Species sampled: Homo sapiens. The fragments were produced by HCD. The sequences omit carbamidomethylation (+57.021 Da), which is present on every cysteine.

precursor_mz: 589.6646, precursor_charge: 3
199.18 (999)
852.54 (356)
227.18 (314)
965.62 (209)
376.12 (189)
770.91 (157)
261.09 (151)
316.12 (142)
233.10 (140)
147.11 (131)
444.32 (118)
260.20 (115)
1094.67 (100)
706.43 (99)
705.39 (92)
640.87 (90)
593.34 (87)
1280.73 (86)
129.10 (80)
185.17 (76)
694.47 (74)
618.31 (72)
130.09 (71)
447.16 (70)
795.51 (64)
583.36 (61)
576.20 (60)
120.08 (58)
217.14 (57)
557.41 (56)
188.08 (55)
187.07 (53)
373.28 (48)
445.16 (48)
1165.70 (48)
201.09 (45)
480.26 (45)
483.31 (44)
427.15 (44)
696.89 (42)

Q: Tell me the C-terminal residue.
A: Lysine, K.

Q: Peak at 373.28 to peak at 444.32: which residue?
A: Between the peaks lies a gap of 71.04, matching alanine (A), for which the residue mass is 71.04.

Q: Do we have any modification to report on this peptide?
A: Nope.

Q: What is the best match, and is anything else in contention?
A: LIMEDAELGTHIALLK (99%)

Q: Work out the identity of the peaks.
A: 129.10 is y1-H2O | 130.09 is y1-NH3 | 147.11 is y1 | 187.07 is int(DA) | 199.18 is a2 | 201.09 is int(AE) | 227.18 is b2 | 233.10 is int(ME-CO) | 260.20 is y2 | 261.09 is int(ME) | 316.12 is int(EDA) | 373.28 is y3 | 376.12 is int(MED) | 444.32 is y4 | 445.16 is int(EDAE) | 447.16 is int(MEDA) | 483.31 is y9++ | 557.41 is y5 | 583.36 is y11++ | 640.87 is y12++ | 694.47 is y6 | 705.39 is y13++ | 770.91 is y14++ | 795.51 is y7 | 852.54 is y8 | 965.62 is y9 | 1094.67 is y10 | 1165.70 is y11 | 1280.73 is y12

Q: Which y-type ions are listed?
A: y1, y2, y3, y4, y5, y6, y7, y8, y9, y10, y11, y12, y13 and y14.